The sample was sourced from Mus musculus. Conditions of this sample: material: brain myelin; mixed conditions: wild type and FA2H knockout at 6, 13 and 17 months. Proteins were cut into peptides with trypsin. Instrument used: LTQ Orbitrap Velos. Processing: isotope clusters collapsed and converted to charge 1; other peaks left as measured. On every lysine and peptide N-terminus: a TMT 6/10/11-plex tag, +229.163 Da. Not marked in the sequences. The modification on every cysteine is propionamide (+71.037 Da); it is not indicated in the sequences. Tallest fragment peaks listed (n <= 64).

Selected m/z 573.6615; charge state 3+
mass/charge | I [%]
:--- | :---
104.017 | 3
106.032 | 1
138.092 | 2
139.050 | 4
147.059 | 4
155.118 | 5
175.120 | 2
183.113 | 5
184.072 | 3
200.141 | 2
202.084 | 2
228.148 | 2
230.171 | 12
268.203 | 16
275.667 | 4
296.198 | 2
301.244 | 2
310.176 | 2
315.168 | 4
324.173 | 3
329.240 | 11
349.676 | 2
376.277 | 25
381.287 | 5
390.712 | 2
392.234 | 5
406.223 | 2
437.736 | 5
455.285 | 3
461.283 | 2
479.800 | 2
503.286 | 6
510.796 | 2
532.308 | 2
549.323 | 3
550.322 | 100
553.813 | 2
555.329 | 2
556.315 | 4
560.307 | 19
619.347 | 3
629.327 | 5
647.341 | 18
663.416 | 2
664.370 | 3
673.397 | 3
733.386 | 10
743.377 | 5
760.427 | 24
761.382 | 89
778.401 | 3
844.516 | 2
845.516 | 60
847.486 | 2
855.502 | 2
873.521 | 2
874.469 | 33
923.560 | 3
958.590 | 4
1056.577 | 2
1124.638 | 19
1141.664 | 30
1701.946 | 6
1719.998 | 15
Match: VCGSNLLS(-h2o)ICK
ID confidence: 0.90
PTMs: dehydration on S8
Elemental formula: C69[13C]8H133N17[15N]2O20S2
Precursor error: +0.1 ppm
Explained intensity: 74%
Bonds covered: 9 of 10
From protein: Myelin proteolipid protein (Plp1, P60202)
Taxon: Mus musculus
Measured neutral mass: 1717.963 Da
Residues whose order the peaks leave open: L7-S8
Annotation:
376.28 → y1
550.32 → y2
275.67 → y2++
663.42 → y3
845.52 → y5
958.59 → y6
479.80 → y6++
329.24 → b1
503.29 → b2
560.31 → b3
647.34 → b4
761.38 → b5
874.47 → b6
1056.58 → b8
1141.66 → y8-H2O
629.33 → b4-H2O
743.38 → b5-H2O
301.24 → a1
532.31 → a3
619.35 → a4
733.39 → a5
155.12 → int(LS(-h2o)-CO)
183.11 → int(LS(-h2o))
184.07 → int(SN-H2O)
202.08 → int(SN)
296.20 → int(LLS(-h2o))
315.17 → int(SNL)
230.17 → whole tag